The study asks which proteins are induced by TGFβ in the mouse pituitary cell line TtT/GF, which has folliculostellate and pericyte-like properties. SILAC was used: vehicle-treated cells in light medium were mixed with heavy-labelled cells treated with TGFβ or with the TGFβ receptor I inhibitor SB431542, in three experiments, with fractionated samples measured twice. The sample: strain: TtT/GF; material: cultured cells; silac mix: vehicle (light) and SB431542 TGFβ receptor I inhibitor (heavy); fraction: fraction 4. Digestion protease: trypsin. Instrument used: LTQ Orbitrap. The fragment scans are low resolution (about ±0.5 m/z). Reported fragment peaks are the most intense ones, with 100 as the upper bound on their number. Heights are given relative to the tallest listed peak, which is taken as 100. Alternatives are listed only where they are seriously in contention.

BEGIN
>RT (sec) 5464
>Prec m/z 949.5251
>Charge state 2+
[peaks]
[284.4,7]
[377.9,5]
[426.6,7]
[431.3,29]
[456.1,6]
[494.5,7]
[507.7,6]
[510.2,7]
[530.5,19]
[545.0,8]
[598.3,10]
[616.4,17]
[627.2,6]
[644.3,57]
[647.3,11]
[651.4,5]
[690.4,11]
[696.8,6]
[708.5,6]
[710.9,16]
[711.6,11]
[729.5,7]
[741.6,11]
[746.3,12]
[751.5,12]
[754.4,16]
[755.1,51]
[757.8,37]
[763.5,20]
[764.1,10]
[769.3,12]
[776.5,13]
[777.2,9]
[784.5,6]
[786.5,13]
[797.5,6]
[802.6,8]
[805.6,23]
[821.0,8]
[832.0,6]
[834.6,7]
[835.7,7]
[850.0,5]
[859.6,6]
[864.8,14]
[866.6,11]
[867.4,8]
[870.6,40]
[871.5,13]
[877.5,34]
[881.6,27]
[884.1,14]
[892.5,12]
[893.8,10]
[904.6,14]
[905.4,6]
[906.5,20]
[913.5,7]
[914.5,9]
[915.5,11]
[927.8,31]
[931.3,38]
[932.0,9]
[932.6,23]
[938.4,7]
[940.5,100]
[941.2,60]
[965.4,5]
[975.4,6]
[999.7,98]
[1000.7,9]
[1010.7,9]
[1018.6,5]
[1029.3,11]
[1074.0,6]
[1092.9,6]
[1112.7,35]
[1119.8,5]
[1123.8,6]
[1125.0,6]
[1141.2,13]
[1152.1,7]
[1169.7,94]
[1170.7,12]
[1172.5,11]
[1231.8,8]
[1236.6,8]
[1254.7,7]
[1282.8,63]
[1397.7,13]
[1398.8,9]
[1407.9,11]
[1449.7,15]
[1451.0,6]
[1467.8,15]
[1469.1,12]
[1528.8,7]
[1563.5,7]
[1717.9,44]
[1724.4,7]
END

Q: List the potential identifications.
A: IGSDQDLGIELLNVLHR[Label:13C(6)] 99%

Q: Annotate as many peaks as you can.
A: 940.5 [precursor-H2O^2+], 999.7 [y8], 1169.7 [y10], 1282.8 [y11], 644.3 [y5], 1717.9 [b16], 870.6 [y7], 757.8 [y6], 1112.7 [y9], 431.3 [y3], 881.6 [b9-H2O], 763.5 [y13^2+], 530.5 [y4], 616.4 [b6], 1449.7 [b14-H2O], 1467.8 [b14], 864.8 [y15^2+], 1397.7 [y12], 786.5 [b8], 871.5 [y7 iso1], 1170.7 [y10 iso1], 769.3 [b8-NH3], 598.3 [b6-H2O], 1398.8 [y12 iso1], 1000.7 [y8 iso1], 1236.6 [b12-H2O], 821.0 [y14^2+], 1254.7 [b12], 729.5 [b7]

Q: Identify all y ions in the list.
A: y3, y4, y5, y6, y7, y8, y9, y10, y11, y12, y13, y14 and y15.

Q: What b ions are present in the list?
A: b6, b7, b8, b12, b14 and b16.